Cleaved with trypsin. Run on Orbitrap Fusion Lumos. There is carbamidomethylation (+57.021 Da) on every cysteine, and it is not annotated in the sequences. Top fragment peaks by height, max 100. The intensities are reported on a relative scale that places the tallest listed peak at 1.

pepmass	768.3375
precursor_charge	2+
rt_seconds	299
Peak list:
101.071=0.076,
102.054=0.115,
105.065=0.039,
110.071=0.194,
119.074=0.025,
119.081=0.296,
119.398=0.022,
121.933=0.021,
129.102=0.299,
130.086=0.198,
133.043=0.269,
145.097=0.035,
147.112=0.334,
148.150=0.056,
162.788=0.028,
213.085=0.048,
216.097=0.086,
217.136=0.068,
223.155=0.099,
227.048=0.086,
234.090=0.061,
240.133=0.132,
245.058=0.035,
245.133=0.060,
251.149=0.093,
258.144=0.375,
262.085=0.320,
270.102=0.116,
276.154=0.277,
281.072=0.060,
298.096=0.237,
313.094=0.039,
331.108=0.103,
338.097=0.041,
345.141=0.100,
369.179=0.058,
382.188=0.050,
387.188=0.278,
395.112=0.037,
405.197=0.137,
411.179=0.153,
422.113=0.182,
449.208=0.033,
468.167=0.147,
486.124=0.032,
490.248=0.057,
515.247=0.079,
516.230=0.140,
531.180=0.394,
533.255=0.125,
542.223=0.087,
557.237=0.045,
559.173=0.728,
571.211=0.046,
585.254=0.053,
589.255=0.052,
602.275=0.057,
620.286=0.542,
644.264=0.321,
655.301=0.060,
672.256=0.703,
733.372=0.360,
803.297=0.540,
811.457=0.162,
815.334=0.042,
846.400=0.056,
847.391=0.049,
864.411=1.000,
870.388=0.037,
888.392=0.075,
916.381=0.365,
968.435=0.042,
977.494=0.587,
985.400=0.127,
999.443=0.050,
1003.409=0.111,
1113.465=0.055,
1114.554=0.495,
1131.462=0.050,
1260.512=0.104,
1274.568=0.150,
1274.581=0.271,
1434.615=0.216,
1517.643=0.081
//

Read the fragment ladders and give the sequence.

The precursor has m/z 768.3375 and charge 2+, which gives a neutral mass of 1534.660 Da.

y-ion series, C-terminus onward, starting at 19.018 (water plus a proton):
y1 147.112: +128.094 = K
y2 276.154: +129.042 = E
y3 405.197: +129.043 = E
y4 533.255: +128.058 = Q
y5 620.286: +87.031 = S
y6 733.372: +113.086 = L/I
y7 864.411: +131.039 = M
y8 977.494: +113.083 = L/I
y9 1114.554: +137.060 = H
y10 1274.581: +160.027 = C(+57.02)
y11 1434.615: +160.034 = C(+57.02)
Taking the last y ion from MH+ leaves 101.05 = T

b ions: N-terminus first, starting mass one proton (1.007):
b2 262.085: +261.078 = maybe C(+57.02) + T, or M(+15.99) + N; order not shown
b3 422.113: +160.028 = C(+57.02)
b4 559.173: +137.060 = H
b5 672.256: +113.083 = L/I
b6 803.297: +131.041 = M
b7 916.381: +113.084 = L/I
b8 1003.409: +87.028 = S
b9 1131.462: +128.053 = Q
b10 1260.512: +129.050 = E
The last b ion falls 257.15 short of MH+ minus water, which corresponds to maybe E + K, or R + T; order not shown

The matched peptide is TCCHIMLSQEEK, calculated mass 1534.658 Da. The masses do not tell L from I, so that choice is not read from the ladders.

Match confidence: 99%
Matched peaks: 864.411 y7; 559.173 b4; 672.256 b5; 977.494 y8; 620.286 y5; 803.297 b6; 1114.554 y9; 531.180 a4; 258.144 y2-H2O; 916.381 b7; 733.372 y6; 147.112 y1; 644.264 a5; 262.085 b2; 129.102 y1-H2O; 387.188 y3-H2O; 276.154 y2; 1274.581 y10; 133.043 immonium C(cam); 298.096 internal-CH; 1434.615 y11; 130.086 y1-NH3; 110.071 immonium H; 422.113 b3; 411.179 internal-CHI; 516.230 y4-NH3; 405.197 y3; 985.400 b8-H2O; 533.255 y4; 270.102 internal-CH-CO; 102.054 immonium E; 1003.409 b8; 1260.512 b10; 345.141 internal-SQE; 223.155 internal-HI-CO; 251.149 internal-HI; 542.223 internal-CHIM; 216.097 internal-SQ; 515.247 y4-H2O; 101.071 immonium Q; 888.392 a7; 217.136 internal-IM-CO; 234.090 a2; 245.133 internal-IM; 602.275 y5-H2O; 846.400 y7-H2O; 1113.465 b9-H2O; 1131.462 b9; 382.188 internal-HIM; 847.391 y7-NH3; 571.211 internal-CCHI; 557.237 b9-H2O++